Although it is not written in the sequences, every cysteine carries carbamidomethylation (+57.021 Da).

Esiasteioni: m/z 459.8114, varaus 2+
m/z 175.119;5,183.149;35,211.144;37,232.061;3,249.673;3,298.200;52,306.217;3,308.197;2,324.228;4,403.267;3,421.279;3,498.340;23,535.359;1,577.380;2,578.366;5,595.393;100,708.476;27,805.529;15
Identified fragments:
| m/z | ion |
|---|---|
| 175.119 | y1 +R |
| 498.340 | y4 +PLL |
| 249.673 | y4(2+) |
| 595.393 | y5 +P |
| 298.200 | y5(2+) |
| 708.476 | y6 +L |
| 805.529 | y7 +P |
| 403.267 | y7(2+) |
| 211.144 | b2 +LP |
| 324.228 | b3 +L |
| 421.279 | b4 +P |
| 578.366 | y5-NH3 |
| 306.217 | b3-H2O |
| 183.149 | a2 |
| 308.197 | internal-PLP |
Leading candidate: LPLPPLLR [near certain]
Calculated mass: 917.6062 Da; Cleavages seen: 5 of 7; Organism: Homo sapiens

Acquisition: Derived from Homo sapiens. The peptides result from digestion with trypsin. The fragmentation method was HCD.